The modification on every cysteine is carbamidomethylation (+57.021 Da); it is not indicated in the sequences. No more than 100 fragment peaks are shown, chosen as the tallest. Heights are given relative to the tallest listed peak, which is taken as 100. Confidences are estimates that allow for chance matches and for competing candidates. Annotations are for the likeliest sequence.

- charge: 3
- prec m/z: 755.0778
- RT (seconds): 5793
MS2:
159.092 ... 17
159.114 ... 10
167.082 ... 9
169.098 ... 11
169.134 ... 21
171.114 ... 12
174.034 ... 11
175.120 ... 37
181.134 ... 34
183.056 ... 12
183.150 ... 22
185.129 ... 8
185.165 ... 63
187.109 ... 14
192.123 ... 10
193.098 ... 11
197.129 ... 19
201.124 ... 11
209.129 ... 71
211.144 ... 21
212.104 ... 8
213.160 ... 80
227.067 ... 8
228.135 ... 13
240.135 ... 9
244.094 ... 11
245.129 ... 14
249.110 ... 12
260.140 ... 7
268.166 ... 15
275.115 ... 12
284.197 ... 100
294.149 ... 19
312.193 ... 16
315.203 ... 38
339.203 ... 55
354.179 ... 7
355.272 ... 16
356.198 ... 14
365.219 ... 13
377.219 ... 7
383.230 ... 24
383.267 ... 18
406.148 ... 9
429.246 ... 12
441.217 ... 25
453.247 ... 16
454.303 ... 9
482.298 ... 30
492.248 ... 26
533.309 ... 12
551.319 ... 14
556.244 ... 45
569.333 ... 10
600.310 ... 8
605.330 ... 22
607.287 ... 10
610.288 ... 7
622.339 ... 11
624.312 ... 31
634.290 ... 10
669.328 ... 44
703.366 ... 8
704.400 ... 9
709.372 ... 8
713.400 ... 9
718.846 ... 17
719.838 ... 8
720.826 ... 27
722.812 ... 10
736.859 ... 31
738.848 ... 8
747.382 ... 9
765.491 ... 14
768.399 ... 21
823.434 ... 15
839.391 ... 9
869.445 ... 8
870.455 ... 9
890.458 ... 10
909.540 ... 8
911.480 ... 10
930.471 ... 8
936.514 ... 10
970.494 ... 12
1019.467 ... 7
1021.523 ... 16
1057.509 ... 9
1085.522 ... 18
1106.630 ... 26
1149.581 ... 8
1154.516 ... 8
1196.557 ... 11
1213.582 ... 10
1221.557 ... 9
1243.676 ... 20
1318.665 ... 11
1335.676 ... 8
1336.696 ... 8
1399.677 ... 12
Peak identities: y(2) +M(+15.99)K 294.149, y(3) +F 441.217, y(4) +N(+0.98) 556.244, y(5) +L 669.328, y(6) +V 768.399, y(7) +T 869.445, y(8) +T 970.494, y(9) +D 1085.522, y(10) +Q 1213.582, y(10)²⁺ 607.287, y(12) +SV 1399.677, b(2) +VL 213.160, b(3) +A 284.197, b(4) +V 383.267, b(8) 765.491, y(3)-CH4SO 377.219, y(4)-CH4SO 492.248, y(5)-CH4SO 605.330, y(6)-CH4SO 704.400, y(9)-CH4SO 1021.523, y(10)-CH4SO 1149.581, y(10)-NH3 1196.557, y(12)-CH4SO 1335.676, a(2) 185.165, a(4) 355.272, internal AVP 268.166, internal PLT 312.193, internal PLTA 383.230, internal PLTAV 482.298, internal PLTAVS 569.333
Candidates, best first:
* VLAVPLTAVSVQDTTVLN(+0.98)FM(+15.99)K - confident
Modifications: deamidation on N18 and oxidation on M20; Error: -2.9 ppm; Explained intensity: 41%; Cleavages seen: 14 of 20; Taxon: Chlamydomonas reinhardtii

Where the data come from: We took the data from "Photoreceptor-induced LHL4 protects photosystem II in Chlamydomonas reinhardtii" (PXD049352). Sampled organism(s): Chlamydomonas reinhardtii. The study examines how the LHC-like protein LHL4, induced by UV-B and blue light photoreceptor signalling in Chlamydomonas reinhardtii, protects photosystem II under light stress. Crosslinking mass spectrometry was applied to LHL4-containing blue native gel bands from thylakoids to map its interaction with monomeric photosystem II core complexes. The sample was digested using trypsin. The mass spectrometer used for acquisition was Orbitrap Exploris 480.